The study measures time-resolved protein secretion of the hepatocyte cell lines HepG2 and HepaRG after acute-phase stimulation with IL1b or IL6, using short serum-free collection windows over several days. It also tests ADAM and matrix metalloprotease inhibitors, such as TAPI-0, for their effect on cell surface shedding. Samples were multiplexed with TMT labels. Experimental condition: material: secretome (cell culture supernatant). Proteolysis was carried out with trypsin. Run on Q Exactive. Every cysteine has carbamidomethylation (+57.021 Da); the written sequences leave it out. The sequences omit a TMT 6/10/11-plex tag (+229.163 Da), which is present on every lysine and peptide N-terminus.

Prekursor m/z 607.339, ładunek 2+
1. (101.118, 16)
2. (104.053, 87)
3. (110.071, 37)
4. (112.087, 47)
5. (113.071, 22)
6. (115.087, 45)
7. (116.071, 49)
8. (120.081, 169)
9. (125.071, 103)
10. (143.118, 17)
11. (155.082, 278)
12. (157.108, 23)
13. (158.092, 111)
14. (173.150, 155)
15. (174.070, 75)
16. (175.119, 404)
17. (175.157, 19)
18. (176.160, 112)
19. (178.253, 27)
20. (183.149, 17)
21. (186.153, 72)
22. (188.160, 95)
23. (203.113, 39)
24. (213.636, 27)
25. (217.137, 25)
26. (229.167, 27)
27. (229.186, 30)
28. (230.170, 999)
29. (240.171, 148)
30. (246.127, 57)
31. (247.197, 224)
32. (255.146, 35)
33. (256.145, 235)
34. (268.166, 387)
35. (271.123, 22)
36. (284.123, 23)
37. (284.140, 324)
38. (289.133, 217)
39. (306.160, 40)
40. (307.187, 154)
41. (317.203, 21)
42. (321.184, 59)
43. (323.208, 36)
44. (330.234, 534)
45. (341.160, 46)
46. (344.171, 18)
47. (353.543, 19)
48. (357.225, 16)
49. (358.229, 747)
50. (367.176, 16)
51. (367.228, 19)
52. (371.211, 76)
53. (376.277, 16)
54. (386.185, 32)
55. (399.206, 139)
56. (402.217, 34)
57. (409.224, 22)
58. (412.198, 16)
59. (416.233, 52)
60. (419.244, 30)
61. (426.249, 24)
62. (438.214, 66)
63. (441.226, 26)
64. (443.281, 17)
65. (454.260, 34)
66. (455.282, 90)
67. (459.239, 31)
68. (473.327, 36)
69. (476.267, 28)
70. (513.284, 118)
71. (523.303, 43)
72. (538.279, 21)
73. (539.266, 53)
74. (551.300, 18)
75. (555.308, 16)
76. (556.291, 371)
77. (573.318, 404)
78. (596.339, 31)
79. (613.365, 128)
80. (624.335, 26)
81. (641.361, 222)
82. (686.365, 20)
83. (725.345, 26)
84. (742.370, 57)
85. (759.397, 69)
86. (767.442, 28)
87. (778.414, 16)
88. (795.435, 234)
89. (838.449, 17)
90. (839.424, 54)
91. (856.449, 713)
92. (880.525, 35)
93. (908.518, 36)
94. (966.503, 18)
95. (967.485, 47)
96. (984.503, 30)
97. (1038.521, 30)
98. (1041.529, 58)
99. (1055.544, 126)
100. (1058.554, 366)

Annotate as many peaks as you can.
y1 +R	175.119
y2 +M	306.160
y3 +I	419.244
y4 +G	476.267
y5 +P	573.318
y6 +W	759.397
y7 +P	856.449
b1 +Q	358.229
b2 +P	455.282
b3 +W	641.361
b5 +PG	795.435
b6 +I	908.518
y1-H2O	157.108
y1-NH3	158.092
y2-NH3	289.133
y3-NH3	402.217
y4-NH3	459.239
y5-NH3	556.291
y6-NH3	742.370
y7-NH3	839.424
b3-NH3	624.335
b5-NH3	778.414
a1	330.234
a3	613.365
a5	767.442
a6	880.525
internal-PG	155.082
internal-PW-CO	256.145
internal-PGI	268.166
internal-PW	284.140
internal-WPG	341.160
internal-PGIM	399.206
internal-PWPG	438.214
internal-PWPGI	551.300
immonium M	104.053
immonium R-NH3	112.087
tag ion	230.170

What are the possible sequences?
QPWPGIMR
Conf.: 99%
Competing matches: none

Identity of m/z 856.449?
m/z 856.449 is labelled y7, which refers to the last 7 residues (PWPGIMR), charge 1+.

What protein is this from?
Acetyl-coenzyme A synthetase, cytoplasmic (ACSS2, Q9NR19), residues 520 to 527.